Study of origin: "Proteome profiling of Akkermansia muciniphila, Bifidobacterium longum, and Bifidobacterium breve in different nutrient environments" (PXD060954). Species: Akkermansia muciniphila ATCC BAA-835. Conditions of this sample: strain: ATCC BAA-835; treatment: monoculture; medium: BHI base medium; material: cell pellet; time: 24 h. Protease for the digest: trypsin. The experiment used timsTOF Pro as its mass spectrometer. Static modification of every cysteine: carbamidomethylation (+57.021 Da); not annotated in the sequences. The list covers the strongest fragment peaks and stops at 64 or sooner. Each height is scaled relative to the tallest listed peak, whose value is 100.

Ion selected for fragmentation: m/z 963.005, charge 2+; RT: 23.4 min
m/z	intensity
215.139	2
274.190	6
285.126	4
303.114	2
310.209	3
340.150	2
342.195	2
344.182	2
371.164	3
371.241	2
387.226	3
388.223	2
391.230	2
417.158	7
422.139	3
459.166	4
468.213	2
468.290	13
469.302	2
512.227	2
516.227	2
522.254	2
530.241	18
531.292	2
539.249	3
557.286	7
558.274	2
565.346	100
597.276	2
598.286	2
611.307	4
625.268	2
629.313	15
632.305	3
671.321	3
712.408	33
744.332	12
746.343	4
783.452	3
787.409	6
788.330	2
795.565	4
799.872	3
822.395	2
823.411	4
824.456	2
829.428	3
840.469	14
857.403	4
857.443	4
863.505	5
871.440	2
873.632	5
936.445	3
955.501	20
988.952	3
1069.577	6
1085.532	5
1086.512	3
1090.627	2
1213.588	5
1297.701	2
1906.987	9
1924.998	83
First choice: LTAEDVDLLDGAFPPPVR
Probability correct: 0.99
PTMs: none; Theoretical neutral mass: 1923.9942 Da; Bond coverage: 12 of 17; Protein match: Aldo/keto reductase (Amuc_1775, B2UMN7); Taxon: Akkermansia muciniphila; Observed mass: 1923.995 Da
Peak identities:
mz,ion
274.190,y2
371.241,y3
468.290,y4
565.346,y5
712.408,y6
783.452,y7
840.469,y8
955.501,y9
215.139,b2
530.241,b5
629.313,b6
744.332,b7
1085.532,b10
1213.588,b12
512.227,b5-H2O
611.307,b6-H2O
1924.998,p
391.230,PPPV internal
417.158,TAED internal